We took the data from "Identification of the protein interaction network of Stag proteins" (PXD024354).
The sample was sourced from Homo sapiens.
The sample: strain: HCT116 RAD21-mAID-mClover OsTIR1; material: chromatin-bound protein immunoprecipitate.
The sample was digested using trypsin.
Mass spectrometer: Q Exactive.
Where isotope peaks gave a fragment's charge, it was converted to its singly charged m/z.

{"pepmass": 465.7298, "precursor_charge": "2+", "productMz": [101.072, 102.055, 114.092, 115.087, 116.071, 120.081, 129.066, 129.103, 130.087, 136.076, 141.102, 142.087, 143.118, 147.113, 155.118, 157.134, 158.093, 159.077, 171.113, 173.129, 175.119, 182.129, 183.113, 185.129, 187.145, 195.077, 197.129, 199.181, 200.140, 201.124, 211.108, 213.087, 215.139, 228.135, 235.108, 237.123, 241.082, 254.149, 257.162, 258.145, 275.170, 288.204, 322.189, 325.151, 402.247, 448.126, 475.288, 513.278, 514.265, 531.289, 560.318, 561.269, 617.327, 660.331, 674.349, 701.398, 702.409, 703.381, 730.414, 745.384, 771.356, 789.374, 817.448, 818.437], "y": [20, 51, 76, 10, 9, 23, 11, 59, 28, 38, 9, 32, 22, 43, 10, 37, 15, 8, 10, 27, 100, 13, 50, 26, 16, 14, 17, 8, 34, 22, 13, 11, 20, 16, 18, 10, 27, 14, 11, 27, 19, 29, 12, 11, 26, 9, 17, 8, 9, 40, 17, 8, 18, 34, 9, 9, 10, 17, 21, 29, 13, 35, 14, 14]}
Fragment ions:
* 175.119 = y1+ +R
* 288.204 = y2+ +I
* 402.247 = y3+ +N
* 531.289 = y4+ +E
* 660.331 = y5+ +E
* 789.374 = y6+ +E
* 142.087 = b1+ +(ac)-V
* 158.093 = y1-NH3+
* 513.278 = y4-H2O+
* 514.265 = y4-NH3+
* 114.092 = a1+
* 102.055 = Imm-E
Candidate peptides:
1. (ac)-VEEENIR (high)
Modifications: acetylation on the N-terminus
Elemental formula: C38H63N11O16
Theoretical neutral mass: 929.4454 Da
Precursor mass error: -0.4 ppm
Intensity explained: 32%
Bonds covered: 6 of 6
Order taken from the database: none